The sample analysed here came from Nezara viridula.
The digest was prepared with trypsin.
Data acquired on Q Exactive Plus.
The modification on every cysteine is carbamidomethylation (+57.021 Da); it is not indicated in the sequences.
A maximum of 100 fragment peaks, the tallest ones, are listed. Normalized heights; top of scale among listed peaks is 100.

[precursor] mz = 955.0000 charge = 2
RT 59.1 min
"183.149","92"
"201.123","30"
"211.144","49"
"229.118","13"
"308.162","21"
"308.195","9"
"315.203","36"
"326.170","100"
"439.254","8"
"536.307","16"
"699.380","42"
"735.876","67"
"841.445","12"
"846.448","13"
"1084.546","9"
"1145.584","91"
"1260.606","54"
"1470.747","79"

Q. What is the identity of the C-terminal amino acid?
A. Lysine, written K.

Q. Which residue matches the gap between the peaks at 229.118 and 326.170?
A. Taking the difference yields 97.052, in agreement with proline (P), residue mass 97.053.

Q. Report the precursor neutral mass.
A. 1907.985 Da, i.e. (m/z − 1.00728) × 2.

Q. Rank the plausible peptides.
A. EVPLPIDPAMFPTWPAK
How sure: high, 99%

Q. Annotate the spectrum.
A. 183.15 internal PL-CO | 201.12 a2 | 211.14 internal PL | 229.12 b2 | 308.16 b3-H2O | 308.20 internal PLP | 315.20 y3 | 326.17 b3 | 439.25 b4 | 536.31 b5 | 699.38 y6 | 735.88 y13^2 | 846.45 y7 | 1145.58 y10 | 1260.61 y11 | 1470.75 y13